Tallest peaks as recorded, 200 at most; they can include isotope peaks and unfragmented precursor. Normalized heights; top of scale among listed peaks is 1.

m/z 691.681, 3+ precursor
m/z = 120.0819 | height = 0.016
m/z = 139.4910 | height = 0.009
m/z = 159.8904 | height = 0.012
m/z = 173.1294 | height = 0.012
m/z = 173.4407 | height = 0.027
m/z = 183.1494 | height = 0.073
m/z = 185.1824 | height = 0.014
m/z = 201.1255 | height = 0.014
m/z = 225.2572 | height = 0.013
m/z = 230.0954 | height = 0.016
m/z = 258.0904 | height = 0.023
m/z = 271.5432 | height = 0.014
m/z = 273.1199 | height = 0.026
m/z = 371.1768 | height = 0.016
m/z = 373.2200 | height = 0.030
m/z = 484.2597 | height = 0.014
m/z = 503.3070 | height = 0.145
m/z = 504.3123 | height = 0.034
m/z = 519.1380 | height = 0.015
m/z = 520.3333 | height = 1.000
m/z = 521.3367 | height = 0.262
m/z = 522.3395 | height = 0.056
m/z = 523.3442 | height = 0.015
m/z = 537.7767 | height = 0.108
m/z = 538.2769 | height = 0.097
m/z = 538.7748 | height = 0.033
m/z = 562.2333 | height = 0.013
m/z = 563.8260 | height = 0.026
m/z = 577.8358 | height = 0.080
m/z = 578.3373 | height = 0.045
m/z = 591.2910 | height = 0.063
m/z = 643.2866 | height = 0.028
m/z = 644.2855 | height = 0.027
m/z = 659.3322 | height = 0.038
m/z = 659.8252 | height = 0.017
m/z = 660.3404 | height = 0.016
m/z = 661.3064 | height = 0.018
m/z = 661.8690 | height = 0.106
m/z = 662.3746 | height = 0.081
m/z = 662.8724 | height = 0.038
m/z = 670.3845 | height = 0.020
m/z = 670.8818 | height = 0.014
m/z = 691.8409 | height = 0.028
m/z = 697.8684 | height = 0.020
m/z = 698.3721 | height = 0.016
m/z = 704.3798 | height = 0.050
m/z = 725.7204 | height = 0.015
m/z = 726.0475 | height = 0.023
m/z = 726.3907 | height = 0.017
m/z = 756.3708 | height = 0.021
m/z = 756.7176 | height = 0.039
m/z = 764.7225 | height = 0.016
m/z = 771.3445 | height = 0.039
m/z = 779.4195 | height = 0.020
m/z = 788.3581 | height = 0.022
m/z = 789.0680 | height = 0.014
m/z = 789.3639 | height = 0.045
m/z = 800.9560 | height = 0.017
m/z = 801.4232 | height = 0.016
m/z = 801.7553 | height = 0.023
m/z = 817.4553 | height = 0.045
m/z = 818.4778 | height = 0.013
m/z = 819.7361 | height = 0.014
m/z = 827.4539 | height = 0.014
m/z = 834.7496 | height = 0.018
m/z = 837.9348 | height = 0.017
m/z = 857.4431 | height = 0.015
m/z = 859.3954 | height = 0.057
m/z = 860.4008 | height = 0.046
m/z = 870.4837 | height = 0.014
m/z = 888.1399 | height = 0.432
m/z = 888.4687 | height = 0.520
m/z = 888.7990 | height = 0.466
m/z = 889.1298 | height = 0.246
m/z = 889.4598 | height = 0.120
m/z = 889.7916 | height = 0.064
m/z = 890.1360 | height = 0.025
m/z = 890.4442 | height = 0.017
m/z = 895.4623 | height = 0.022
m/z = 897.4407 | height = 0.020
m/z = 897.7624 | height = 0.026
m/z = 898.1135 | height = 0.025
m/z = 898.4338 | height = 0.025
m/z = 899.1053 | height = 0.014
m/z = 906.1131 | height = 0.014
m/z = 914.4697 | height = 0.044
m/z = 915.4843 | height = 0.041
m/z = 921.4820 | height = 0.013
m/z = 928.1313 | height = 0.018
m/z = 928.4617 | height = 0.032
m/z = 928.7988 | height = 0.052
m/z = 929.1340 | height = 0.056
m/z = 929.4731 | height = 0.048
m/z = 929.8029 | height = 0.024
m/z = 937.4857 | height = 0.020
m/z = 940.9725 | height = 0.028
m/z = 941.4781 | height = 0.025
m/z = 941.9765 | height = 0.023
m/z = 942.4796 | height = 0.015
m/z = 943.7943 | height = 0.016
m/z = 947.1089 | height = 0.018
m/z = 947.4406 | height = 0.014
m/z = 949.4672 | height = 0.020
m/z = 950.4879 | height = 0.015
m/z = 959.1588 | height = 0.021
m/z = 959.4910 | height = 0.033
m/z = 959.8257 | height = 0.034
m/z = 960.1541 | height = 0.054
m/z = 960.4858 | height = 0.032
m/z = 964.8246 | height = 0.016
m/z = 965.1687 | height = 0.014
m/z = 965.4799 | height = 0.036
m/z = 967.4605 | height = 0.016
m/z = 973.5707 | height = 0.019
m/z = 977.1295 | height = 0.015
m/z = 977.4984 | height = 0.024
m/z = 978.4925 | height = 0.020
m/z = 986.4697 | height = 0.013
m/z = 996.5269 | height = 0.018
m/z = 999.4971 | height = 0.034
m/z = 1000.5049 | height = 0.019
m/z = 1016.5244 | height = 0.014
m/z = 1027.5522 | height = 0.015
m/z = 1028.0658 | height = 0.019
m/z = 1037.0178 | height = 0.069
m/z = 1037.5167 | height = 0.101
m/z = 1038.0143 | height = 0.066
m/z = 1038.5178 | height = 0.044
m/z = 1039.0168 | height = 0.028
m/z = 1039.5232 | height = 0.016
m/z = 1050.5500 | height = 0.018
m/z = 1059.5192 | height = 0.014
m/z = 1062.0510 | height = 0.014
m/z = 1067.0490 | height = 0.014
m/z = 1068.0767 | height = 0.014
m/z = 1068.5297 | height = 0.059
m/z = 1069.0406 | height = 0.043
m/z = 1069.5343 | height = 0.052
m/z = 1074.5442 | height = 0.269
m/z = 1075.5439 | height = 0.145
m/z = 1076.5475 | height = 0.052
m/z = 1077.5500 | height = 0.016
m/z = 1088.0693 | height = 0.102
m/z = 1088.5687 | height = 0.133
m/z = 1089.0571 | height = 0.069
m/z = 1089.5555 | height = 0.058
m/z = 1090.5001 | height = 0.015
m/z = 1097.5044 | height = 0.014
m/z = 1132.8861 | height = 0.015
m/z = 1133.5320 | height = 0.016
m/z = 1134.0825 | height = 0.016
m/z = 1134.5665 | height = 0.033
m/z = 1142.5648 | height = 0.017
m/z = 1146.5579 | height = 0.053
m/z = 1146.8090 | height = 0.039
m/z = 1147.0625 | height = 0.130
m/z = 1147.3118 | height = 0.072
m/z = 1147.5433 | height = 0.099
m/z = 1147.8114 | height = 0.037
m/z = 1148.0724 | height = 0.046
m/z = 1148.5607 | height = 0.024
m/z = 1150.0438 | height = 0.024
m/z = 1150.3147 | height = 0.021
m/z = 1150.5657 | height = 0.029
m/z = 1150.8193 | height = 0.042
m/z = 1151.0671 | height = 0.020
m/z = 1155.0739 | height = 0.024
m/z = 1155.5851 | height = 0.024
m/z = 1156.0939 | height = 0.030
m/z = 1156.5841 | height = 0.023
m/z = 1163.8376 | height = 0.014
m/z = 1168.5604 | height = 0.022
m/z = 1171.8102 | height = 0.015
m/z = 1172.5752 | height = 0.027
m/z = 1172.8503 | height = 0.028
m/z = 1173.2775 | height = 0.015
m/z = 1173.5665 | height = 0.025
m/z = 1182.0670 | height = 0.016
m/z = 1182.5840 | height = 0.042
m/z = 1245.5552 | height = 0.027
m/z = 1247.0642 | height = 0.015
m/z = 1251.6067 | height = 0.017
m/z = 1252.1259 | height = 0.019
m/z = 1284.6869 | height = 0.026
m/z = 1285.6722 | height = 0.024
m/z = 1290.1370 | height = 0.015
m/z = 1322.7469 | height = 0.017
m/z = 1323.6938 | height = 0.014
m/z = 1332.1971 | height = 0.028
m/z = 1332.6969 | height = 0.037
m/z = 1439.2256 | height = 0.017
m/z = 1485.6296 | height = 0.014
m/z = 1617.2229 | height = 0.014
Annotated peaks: y(3) (373.2200), y(5) (591.2910), y(6) (704.3798), y(7) (817.4553), y(8) (977.4984), y(9) (1074.5442), y(9)^2+ (537.7767), y(11) (1284.6869), b(3) (273.1199), b(6) (562.2333), b(7) (661.3064), b(8) (789.3639), b(10) (999.4971), y(12)-H2O^2+ (697.8684), b(7)-H2O (643.2866), b(8)-H2O (771.3445), parent^2+ (1037.0178), y(9)^2+ M+1 (538.2769), y(9)^2+ M+2 (538.7748), y(12)-H2O^2+ M+1 (698.3721), b(10) M+1 (1000.5049), parent^2+ M+1 (1037.5167), parent^2+ M+2 (1038.0143), parent^2+ M+3 (1038.5178), y(9) M+1 (1075.5439), y(9) M+2 (1076.5475), y(9) M+3 (1077.5500)
Candidates, best first:
1. GSQMGTVQPIPC[+57.0215]LLSMPTR: secure, 99%
PTMs: carbamidomethylation on C12; Share of listed intensity explained: 16%; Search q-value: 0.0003; Protein: Constitutive coactivator of PPAR-gamma-like protein 1 (FAM120A, Q9NZB2); Species: Homo sapiens; Measured neutral mass: 2072.021 Da

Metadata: The sample was sourced from Homo sapiens. Co-immunoprecipitation proteomics in human nucleus pulposus cells to find interaction partners and lysine methylation of proteins regulating TFEB activity, such as PPP1CA and the methyltransferase SUV39H2, in intervertebral disc degeneration. One antibody pull-down was compared with an IgG control pull-down. Recorded for this sample: material: nucleus pulposus cells; treatment: antibody immunoprecipitation; extract: co-immunoprecipitate, SDS-PAGE in-gel digest. Digest: trypsin. Acquisition details: instrument Q Exactive, fragmentation HCD.